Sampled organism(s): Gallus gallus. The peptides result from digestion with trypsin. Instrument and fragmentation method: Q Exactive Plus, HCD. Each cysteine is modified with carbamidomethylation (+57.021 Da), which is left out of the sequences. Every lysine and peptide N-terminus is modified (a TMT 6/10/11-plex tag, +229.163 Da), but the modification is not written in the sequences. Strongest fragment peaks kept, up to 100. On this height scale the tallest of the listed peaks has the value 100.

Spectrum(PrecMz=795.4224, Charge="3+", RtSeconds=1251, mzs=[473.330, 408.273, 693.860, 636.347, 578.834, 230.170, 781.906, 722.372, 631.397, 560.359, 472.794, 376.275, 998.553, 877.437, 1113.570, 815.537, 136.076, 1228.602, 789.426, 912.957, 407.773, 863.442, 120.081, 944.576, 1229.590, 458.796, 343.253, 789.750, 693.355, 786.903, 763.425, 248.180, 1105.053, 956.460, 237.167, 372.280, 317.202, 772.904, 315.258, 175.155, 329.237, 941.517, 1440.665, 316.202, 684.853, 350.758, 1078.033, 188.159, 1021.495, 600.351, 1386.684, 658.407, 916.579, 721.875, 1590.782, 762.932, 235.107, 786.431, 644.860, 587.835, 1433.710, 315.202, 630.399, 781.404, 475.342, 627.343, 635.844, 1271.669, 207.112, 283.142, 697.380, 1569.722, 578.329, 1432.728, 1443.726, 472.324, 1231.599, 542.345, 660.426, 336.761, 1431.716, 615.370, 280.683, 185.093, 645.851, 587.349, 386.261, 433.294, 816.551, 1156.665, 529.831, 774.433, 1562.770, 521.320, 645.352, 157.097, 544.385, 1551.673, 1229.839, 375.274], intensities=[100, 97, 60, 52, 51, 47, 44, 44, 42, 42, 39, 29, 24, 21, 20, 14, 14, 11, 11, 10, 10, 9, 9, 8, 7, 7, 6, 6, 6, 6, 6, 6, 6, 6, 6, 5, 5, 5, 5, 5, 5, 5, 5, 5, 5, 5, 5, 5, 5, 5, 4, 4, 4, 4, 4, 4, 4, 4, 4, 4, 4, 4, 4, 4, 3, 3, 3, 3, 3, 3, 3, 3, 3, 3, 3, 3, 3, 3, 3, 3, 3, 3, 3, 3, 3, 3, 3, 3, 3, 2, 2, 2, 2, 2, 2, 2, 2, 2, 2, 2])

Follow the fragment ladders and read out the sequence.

The uncharged mass of the precursor at m/z 795.4224 (3+) is 2383.245 Da.

Start at 19.018 (water plus a proton) and follow the y series from the C-terminus:
y1 376.275: +357.257 = K(+229.16)
y2 473.330: +97.055 = P
y3 560.359: +87.029 = S
y4 631.397: +71.038 = A
y6 941.517: +310.120 = a gap that may be F + Y (this step gives no order)
y7 998.553: +57.036 = G
y8 1113.570: +115.017 = D
y9 1228.602: +115.032 = D
y11 1440.665: +212.063 = a gap that may be D + P (this step gives no order)
y12 1569.722: +129.057 = E
Subtract the last y ion from the whole peptide (MH+): 814.53 = a gap (residues unknown)

Starting from a proton (1.007), the b series reads from the N-terminus:
b1 343.253: +342.246 = L/I with the terminal +229.16
b3 815.537: +472.284 = a gap that may be D + K(+229.16) (this step gives no order)
b4 944.576: +129.039 = E
b6 1156.665: +212.089 = a gap that may be D + P (this step gives no order)
b ion 1443.726: +287.061 = a gap (residues unknown)
b ion 1590.782: +147.056 = F

b 1590.782 plus y 631.397 differs from the neutral mass plus two protons by 163.08 = Y

Combined: L(472.284 Da)E(212.089 Da)DDGFYASPK. These steps give only the mass of each gap. Each L may be isoleucine.

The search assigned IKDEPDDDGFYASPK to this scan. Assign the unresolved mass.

472.284 Da is K[+229.1629]D, whose residues add up to 472.285.
212.089 Da is PD, whose residues add up to 212.080.
The peptide's calculated mass is 2383.252 Da.

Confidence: 0.99
Peak assignments:
120.081  imm F
136.076  imm Y
157.097  internal SP-CO
185.093  internal SP
207.112  internal YA-CO
230.170  cleaved tag
235.107  internal YA
237.167  y(2)++
280.683  y(3)++
315.258  a(1)
316.202  y(4)++
343.253  b(1)
350.758  b(2)++
376.275  y(1)
408.273  b(3)++
472.794  b(4)++
473.330  y(2)
521.320  b(5)++
542.345  y(3)-H2O
560.359  y(3)
578.834  b(6)++
627.343  b(7)-H2O++
631.397  y(4)
636.347  b(7)++
684.853  b(8)-H2O++
693.860  b(8)++
722.372  b(9)++
786.903  b(10)-H2O++
789.426  prec-H2O+++
789.750  prec-NH3+++
815.537  b(3)
877.437  b(11)++
912.957  b(12)++
916.579  a(4)
941.517  y(6)
944.576  b(4)
956.460  b(13)++
998.553  y(7)
1021.495  y(14)++
1113.570  y(8)
1156.665  b(6)
1228.602  y(9)
1271.669  b(7)
1440.665  y(11)
1443.726  b(9)
1569.722  y(12)
1590.782  b(10)